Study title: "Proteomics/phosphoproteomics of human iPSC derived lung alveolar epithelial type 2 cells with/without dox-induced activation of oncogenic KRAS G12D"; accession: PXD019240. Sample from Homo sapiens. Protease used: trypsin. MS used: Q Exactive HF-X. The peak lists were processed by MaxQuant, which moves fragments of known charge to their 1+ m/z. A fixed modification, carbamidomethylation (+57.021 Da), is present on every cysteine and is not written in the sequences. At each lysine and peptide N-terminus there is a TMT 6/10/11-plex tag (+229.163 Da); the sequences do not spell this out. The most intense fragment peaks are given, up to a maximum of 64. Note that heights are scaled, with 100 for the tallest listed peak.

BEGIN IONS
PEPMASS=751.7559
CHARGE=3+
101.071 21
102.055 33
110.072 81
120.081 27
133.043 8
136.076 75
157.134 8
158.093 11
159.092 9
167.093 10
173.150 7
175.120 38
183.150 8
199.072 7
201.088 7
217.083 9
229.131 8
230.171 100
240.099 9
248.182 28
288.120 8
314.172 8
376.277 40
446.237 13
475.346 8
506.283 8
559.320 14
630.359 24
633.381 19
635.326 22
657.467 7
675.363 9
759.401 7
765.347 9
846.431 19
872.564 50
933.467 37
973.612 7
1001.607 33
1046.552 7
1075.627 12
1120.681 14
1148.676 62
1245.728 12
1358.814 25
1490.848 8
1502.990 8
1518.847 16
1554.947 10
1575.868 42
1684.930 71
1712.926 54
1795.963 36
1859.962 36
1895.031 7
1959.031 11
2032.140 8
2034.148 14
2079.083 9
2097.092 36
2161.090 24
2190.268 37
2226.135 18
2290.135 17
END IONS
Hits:
  EFEPLLNWM[+15.9949]KDK	90%
Calculated monoisotopic mass: 2252.2484 Da
Explained intensity: 20%
Precursor neutral mass: 2252.246 Da
Annotated peaks: 102.055: imm(E) | 120.081: imm(F) | 159.092: imm(W) | 230.171: whole tag | 376.277: y1 | 506.283: b2 | 635.326: b3 | 1554.947: y9-CH4SO | 1859.962: b11-H2O | 1895.031: y11